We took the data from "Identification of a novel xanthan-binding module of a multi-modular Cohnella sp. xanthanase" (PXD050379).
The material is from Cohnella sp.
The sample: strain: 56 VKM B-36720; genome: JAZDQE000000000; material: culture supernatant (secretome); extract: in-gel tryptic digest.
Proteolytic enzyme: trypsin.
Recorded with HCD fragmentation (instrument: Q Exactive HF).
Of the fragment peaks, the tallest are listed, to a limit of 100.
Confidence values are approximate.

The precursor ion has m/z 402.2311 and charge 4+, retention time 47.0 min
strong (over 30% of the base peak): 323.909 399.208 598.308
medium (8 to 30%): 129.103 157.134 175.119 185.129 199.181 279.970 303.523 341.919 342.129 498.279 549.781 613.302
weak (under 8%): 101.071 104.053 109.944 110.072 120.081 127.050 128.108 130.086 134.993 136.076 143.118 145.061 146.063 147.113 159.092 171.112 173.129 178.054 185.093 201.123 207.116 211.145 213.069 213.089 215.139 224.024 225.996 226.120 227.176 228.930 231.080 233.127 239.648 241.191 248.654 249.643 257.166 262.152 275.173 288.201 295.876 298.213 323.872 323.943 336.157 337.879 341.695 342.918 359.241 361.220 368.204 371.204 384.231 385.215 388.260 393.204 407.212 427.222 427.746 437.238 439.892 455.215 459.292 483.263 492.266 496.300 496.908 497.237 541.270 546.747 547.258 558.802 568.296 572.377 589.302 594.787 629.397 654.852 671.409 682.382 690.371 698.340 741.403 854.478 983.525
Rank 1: LLALPDEIKDHVSR [near certain]
Molecular formula: C71H120N20O22
Calculated monoisotopic mass: 1604.8886 Da
Matched intensity: 39%
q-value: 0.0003
From protein: ParB/RepB/Spo0J family partition protein (KB449_31335, A0ABT6TU84)
Peak labels: 110.072 [imm. H]; 175.119 [y_1]; 199.181 [a_2]; 227.176 [b_2]; 249.643 [y_4^2]; 262.152 [y_2]; 298.213 [b_3]; 342.129 [int PDE]; 361.220 [y_3]; 371.204 [y_6^2]; 399.208 [y_10^3]; 427.746 [y_7^2]; 455.215 [int LPDE]; 483.263 [y_8-18^2]; 492.266 [y_8^2]; 498.279 [y_4]; 541.270 [y_9-17^2]; 549.781 [y_9^2]; 589.302 [y_10-18^2]; 598.308 [y_10^2]; 613.302 [y_5]; 654.852 [y_11^2]; 690.371 [y_12^2]; 698.340 [int PDEIKD]; 741.403 [y_6]; 854.478 [y_7]; 983.525 [y_8]